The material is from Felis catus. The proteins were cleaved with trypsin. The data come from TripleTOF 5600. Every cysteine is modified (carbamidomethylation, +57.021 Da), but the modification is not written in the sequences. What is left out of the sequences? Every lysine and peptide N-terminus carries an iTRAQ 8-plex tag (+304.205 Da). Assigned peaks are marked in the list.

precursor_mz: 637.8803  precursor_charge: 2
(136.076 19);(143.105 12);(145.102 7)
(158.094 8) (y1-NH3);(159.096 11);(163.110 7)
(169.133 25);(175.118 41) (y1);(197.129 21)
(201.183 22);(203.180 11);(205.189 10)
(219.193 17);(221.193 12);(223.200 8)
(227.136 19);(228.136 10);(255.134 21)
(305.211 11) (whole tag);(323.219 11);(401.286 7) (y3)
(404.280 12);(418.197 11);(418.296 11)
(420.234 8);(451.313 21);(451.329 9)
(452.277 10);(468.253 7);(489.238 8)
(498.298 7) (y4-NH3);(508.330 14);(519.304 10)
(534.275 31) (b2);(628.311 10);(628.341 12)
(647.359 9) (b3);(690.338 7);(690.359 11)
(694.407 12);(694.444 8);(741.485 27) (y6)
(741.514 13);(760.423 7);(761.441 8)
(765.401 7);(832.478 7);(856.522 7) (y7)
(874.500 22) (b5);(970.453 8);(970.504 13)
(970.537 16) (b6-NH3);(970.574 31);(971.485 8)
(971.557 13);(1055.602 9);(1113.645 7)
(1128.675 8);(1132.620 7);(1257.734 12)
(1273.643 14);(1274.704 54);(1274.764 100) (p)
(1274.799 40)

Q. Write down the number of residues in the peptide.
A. 8 residues in total.

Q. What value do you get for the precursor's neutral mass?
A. First m/z − 1.00728, then × 2: 1273.746 Da.

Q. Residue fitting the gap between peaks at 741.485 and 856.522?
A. The distance between the peaks is 115.037, which fits the residue mass of aspartate (D), 115.027.

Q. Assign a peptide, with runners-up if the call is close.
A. NDLLNIIR
Certainty: 90%
Other candidates: n/a

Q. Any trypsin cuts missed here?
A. There are none.

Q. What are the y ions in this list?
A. y1, y3, y6 and y7.